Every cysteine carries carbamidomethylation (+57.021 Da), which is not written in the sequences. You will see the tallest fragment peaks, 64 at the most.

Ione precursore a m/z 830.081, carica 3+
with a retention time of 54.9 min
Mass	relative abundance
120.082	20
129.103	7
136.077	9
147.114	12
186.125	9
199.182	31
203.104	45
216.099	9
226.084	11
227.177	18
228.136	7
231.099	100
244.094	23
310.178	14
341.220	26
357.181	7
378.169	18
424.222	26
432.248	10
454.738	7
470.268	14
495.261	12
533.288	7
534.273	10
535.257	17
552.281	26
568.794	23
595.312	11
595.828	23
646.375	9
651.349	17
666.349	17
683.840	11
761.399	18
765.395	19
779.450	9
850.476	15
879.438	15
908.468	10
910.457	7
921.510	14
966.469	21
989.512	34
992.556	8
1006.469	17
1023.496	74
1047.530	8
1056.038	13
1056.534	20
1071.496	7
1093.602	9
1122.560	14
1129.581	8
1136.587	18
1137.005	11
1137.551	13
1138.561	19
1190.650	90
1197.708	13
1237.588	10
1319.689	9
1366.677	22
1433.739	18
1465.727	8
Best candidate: TEFPLNHALDLDVGSNNVQNYK
Probability: 99%
Modified residues: none | Calculated monoisotopic mass: 2487.2030 Da | Explained intensity: 52% | Backbone bonds with an ion: 14 of 21 | Taxon: Homo sapiens | Residues whose order the peaks leave open: T1-E2, P4-D10
Fragment matches: 147.114 -> y_1, 310.178 -> y_2, 424.222 -> y_3, 552.281 -> y_4, 651.349 -> y_5, 765.395 -> y_6, 879.438 -> y_7, 966.469 -> y_8, 1023.496 -> y_9, 1122.560 -> y_10, 1237.588 -> y_11, 1056.038 -> y_19²⁺, 1129.581 -> y_20²⁺, 231.099 -> b_2, 378.169 -> b_3, 1138.561 -> b_10, 1366.677 -> b_12, 683.840 -> b_12²⁺, 129.103 -> y_1-H2O, 534.273 -> y_4-H2O, 535.257 -> y_4-NH3, 1006.469 -> y_9-NH3, 1047.530 -> y_19-NH3²⁺, 203.104 -> a_2, 228.136 -> LN internal, 533.288 -> PLNHA internal, 646.375 -> PLNHAL internal, 120.082 -> immonium F, 136.077 -> immonium Y, 1056.534 -> y_19²⁺ isotope

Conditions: Taxon: Homo sapiens. The data were collected using HCD fragmentation.